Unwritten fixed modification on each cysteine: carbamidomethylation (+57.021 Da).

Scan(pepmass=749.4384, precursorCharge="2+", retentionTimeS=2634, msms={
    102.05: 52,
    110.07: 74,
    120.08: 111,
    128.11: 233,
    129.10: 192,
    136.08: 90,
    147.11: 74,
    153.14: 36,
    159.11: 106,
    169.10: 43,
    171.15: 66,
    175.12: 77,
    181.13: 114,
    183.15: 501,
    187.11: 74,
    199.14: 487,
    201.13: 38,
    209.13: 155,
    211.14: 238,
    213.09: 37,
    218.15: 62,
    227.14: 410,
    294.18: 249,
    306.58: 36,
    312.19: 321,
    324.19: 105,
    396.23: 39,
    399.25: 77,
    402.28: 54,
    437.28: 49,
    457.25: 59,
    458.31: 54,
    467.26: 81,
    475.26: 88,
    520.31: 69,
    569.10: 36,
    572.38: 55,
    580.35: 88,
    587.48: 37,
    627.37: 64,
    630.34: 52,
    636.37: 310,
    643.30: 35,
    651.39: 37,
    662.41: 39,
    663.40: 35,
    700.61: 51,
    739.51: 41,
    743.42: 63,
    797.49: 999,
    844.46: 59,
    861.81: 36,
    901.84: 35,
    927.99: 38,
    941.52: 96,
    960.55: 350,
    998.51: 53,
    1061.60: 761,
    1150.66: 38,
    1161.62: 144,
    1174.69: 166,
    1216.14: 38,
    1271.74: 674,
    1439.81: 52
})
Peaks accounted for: 147.11 y1+ | 218.15 y2+ | 402.28 y4+ | 572.38 y6+ | 797.49 y8+ | 399.25 y8++ | 960.55 y9+ | 1061.60 y10+ | 1174.69 y11+ | 1271.74 y12+ | 636.37 y12++ | 227.14 b2+ | 324.19 b3+ | 437.28 b4+ | 129.10 y1-H2O+ | 201.13 y2-NH3+ | 627.37 y12-H2O++ | 209.13 b2-H2O+ | 520.31 b5-H2O+ | 128.11 a1+ | 199.14 a2+ | 169.10 internal AP | 183.15 internal PI-CO | 211.14 internal PI | 294.18 internal PIT-H2O | 312.19 internal PIT | 396.23 internal PQGL | 467.26 internal PQGLA | 475.26 internal PITY | 580.35 internal PQGLAL | 136.08 Imm-Y
Proposed peptide: [Acetyl]-LAPITYPQGLALAK
Conf.: high
Competing matches: none in contention
Elemental formula: C71H116N16O19; Precursor mass error: +1.3 ppm; Share of listed intensity explained: 79%; Bond coverage: 9 of 13; Source protein: Ras-related C3 botulinum toxin substrate 2 (RAC2, P15153); Residues: 134-147; Stretches of unproven order: L1-A2, P7-Q8, G9-L10, A11-L12

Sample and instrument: The specimen is from Homo sapiens. Peptides were produced with trypsin as the protease. The peptide ions were fragmented by HCD.